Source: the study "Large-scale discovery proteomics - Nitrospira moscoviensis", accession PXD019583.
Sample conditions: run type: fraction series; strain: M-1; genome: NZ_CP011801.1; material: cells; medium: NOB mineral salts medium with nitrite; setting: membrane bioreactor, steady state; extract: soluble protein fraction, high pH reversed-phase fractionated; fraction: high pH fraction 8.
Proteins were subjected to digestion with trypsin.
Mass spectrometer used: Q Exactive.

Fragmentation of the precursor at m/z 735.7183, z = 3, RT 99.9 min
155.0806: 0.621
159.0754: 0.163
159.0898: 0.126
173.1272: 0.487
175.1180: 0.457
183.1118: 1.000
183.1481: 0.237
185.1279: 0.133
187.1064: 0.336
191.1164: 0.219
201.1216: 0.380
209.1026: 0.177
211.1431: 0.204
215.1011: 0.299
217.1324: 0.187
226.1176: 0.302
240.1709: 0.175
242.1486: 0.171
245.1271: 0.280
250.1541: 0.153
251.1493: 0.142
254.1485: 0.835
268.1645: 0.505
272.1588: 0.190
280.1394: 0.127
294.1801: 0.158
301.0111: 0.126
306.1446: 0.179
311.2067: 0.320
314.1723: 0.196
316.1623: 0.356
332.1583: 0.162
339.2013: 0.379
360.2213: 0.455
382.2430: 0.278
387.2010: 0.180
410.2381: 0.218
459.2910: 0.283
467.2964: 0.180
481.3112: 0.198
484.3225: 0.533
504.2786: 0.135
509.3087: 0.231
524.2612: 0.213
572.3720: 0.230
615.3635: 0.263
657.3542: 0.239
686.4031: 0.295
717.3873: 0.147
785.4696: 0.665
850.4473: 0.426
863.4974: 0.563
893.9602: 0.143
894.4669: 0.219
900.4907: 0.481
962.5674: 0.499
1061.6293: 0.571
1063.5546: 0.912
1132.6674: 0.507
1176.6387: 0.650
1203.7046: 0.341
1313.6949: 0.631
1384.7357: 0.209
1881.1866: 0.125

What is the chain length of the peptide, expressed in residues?
Length: 20 residues.

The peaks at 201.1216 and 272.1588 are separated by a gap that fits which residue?
Difference 71.0372, in line with alanine (A) (residue mass 71.0371).

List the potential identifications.
1) LSAFSPFAAHLYDVAMPVLR (99%)

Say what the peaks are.
int. SA 159.08, a2 173.13, y1 175.12, b2-H2O 183.11, int. DV-CO 187.11, b2 201.12, int. AH 209.10, int. DV 215.10, int. PF-CO 217.13, int. PF 245.13, int. HL 251.15, b3-H2O 254.15, b3 272.16, int. AAH 280.14, int. SAF 306.14, int. PFA 316.16, int. FSP 332.16, int. PFAA 387.20, y4-NH3 467.30, y4 484.32, int. PFAAH 524.26, y5 615.36, y11++ 657.35, y6 686.40, y7 785.47, y15++ 850.45, y16++ 893.96, y16++ isotope 894.47, y8 900.49, y9 1063.55, y10 1176.64, y11 1313.69, y12 1384.74
Probably co-isolated: GPLAAVVYQLVGGVK [z=2] - b2 155.08, b3 268.16, b4 339.20, y4 360.22, b5 410.24, y5 459.29, b6 509.31, y6 572.37, y8 863.50, y9 962.57, y10 1061.63, y11 1132.67, y12 1203.70